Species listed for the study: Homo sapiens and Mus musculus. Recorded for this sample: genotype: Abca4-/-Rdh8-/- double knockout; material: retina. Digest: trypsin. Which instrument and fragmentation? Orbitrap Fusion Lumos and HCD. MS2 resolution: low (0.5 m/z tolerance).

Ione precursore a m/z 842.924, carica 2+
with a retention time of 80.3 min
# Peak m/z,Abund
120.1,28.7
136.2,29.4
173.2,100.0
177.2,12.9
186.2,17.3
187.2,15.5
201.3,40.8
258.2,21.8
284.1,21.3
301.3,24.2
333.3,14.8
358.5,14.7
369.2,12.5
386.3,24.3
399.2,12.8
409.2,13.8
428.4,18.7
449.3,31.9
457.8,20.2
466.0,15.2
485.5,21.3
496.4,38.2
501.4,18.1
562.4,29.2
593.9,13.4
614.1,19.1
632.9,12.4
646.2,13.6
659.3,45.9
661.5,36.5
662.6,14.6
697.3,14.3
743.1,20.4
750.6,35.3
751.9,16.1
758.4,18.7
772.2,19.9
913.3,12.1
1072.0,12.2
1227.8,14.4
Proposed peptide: SIGQDIEVALYSFDK
P(correct): 99%
Also possible: none close
Mods: none | Calculated mass: 1683.8356 Da | Intensity explained: 49% | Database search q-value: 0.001 | Protein match: Vesicle-fusing ATPase (Nsf, P46460) | Species: Mus musculus | Neutral mass: 1683.833 Da | Order not shown by the fragments: S1-I2, E7-A9, F13-K15
Assigned peaks: y3 = 409.2 | y4 = 496.4 | y5 = 659.3 | y6 = 772.2 | y13²⁺ = 743.1 | b2 = 201.3 | b3 = 258.2 | b4 = 386.3 | b5 = 501.4 | b6 = 614.1 | b9 = 913.3 | b4-NH3 = 369.2 | a2 = 173.2 | F immonium = 120.1 | Y immonium = 136.2